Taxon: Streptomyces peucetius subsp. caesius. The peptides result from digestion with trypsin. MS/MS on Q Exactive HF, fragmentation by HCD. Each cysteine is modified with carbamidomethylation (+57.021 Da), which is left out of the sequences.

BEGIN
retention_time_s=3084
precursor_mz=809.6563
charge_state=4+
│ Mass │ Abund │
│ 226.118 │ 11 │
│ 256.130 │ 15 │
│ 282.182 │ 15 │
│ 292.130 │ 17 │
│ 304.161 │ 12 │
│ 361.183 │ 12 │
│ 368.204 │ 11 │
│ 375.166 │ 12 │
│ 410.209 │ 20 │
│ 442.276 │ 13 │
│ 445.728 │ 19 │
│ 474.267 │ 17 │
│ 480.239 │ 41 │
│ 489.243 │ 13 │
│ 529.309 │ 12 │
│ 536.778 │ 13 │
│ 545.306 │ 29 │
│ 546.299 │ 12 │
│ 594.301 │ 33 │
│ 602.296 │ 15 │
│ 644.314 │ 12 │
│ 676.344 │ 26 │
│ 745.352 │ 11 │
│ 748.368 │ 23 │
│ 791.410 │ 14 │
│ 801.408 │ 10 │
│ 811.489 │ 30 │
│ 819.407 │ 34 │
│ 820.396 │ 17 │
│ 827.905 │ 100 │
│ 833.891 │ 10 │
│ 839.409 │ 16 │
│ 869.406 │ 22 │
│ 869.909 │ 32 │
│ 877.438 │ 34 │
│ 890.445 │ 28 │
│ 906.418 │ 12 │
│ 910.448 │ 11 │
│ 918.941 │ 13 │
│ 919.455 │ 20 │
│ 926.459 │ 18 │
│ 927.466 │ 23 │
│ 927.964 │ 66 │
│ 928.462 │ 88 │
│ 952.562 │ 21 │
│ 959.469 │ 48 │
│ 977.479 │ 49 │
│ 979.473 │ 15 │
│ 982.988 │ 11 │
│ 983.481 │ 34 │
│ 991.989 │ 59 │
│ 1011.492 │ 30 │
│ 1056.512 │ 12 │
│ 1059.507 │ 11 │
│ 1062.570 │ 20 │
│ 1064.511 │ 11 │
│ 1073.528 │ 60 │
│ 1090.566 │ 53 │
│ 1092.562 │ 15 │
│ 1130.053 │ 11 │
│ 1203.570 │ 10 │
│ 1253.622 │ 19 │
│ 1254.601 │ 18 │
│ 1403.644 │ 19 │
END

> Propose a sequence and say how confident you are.
NPRPEPGAASLYQTVPFRQDTAYMAIGER, 99%

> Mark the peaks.
y2 304.16, y3 361.18, y4 474.27, y5 545.31, y6 676.34, y7 839.41, y8 910.45, y9 1011.49, y14^2 827.91, y15^2 877.44, y16^2 927.96, y17^2 991.99, y18^2 1073.53, y19^2 1130.05, b3 368.20, b5 594.30, b7 748.37, b8 819.41, b8^2 410.21, b9 890.45, b9^2 445.73, b10 977.48, b10^2 489.24, b11 1090.57, b12 1253.62, b15^2 791.41, y16-17^2 919.46, y17-17^2 983.48, y18-18^2 1064.51, b8-18 801.41, b10-18 959.47, b10-18^2 480.24, b11-18^2 536.78, a11 1062.57, internal PGA 226.12, internal YQ 292.13, internal PFRQD 644.31, y16^2 13C 928.46

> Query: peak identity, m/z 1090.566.
The peak at m/z 1090.566 is the ion b11, which here means the first 11 residues (NPRPEPGAASL), charge 1+.